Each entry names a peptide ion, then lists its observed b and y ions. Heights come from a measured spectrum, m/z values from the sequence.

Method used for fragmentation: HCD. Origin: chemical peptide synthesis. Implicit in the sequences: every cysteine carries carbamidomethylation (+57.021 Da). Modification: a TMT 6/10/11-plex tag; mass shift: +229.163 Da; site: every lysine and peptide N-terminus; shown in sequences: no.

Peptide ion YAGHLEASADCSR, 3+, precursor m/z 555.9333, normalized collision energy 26
175.119:12 <y1>
262.151:2 <y2>
329.679:100 <b4++>
348.142:2 <y6++>
386.221:51 <b5++>
422.182:15 <y3>
450.742:89 <b6++>
464.271:1 <b2>
486.261:49 <b7++>
504.724:5 <y9++>
521.292:24 <b3>
529.777:15 <b8++>
537.209:13 <y4>
565.296:4 <b9++>
573.254:1 <y10++>
608.246:17 <y5>
622.809:16 <b10++>
658.351:51 <b4>
695.278:45 <y6>
702.824:1 <b11++>
746.340:3 <b12++>
766.315:69 <y7>
771.435:3 <b5>
895.357:69 <y8>
1008.441:18 <y9>

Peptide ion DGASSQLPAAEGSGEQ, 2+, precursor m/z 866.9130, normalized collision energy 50
147.076:94 <y1>
276.119:2 <y2>
333.140:1 <y3>
345.197:94 <b1>
402.219:58 <b2>
473.256:91 <b3>
560.288:100 <b4>
647.320:83 <b5>
775.378:97 <b6>
888.462:17 <b7>

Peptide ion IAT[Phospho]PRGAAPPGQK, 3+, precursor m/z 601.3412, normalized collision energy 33
343.254:2 <b1>
376.276:2 <y1>
378.234:6 <y5++>
424.733:3 <b5++>
488.763:2 <b7++>
524.281:4 <b8++>
604.359:100 <y10++>
658.409:2 <y4>
755.461:5 <y5>
954.557:2 <y8>

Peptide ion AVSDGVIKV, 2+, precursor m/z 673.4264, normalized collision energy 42
301.207:97 <b1>
400.276:47 <b2>
475.344:47 <y2>
487.308:20 <b3>
588.428:30 <y3>
602.335:100 <b4>
614.887:10 <b8++>
659.356:32 <b5>
687.497:6 <y4>
744.518:69 <y5>
758.425:38 <b6>
859.545:13 <y6>
871.509:21 <b7>
946.577:23 <y7>
1045.646:9 <y8>

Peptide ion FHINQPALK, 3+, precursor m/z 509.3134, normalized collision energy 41
257.652:17 <b2++>
314.194:5 <b3++>
329.228:3 <y4++>
371.216:25 <b4++>
376.276:41 <y1>
377.239:41 <b1>
435.245:6 <b5++>
489.360:36 <y2>
514.298:100 <b2>
560.397:31 <y3>
627.382:13 <b3>
657.450:41 <y4>
741.424:13 <b4>
869.483:2 <b5>

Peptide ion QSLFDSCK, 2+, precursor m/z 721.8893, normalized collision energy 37
358.229:66 <b1>
376.276:34 <y1>
445.261:52 <b2>
536.306:22 <y2>
558.345:36 <b3>
623.338:100 <y3>
705.413:18 <b4>
738.365:29 <y4>
820.440:77 <b5>
885.434:34 <y5>
907.472:11 <b6>
998.518:14 <y6>
1067.503:9 <b7>
1085.550:49 <y7>

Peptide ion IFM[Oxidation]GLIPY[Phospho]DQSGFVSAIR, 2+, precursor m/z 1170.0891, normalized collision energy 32
175.119:34 <y1>
288.203:7 <y2>
343.254:66 <b1>
359.240:8 <y3>
446.272:21 <y4>
490.323:37 <b2>
545.341:8 <y5>
637.358:16 <b3>
692.409:5 <y6>
694.380:11 <b4>
710.319:4 <y12++>
749.430:10 <y7>
766.861:1 <y13++>
807.464:47 <b5>
836.462:11 <y8>
920.548:89 <b6>
964.521:56 <y9>
1079.548:3 <y10>
1260.630:2 <b8>
1375.657:11 <b9>
1419.630:100 <y12>
1532.714:21 <y13>
1645.799:3 <y14>
1702.820:13 <y15>
1849.855:2 <y16>
1996.924:2 <y17>

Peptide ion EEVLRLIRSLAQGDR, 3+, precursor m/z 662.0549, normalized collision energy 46
175.119:100 <y1>
290.146:3 <y2>
347.167:5 <y3>
359.213:14 <b1>
428.758:8 <b5++>
451.744:1 <y8++>
475.226:4 <y4>
485.300:1 <b6++>
488.255:29 <b2>
508.286:1 <y9++>
541.842:1 <b7++>
546.263:7 <y5>
564.828:2 <y10++>
587.324:22 <b3>
619.893:1 <b8++>
659.347:5 <y6>
699.420:2 <y12++>
700.408:8 <b4>
746.379:11 <y7>
755.469:2 <b11++>
856.509:1 <b5>
905.523:4 <b14++>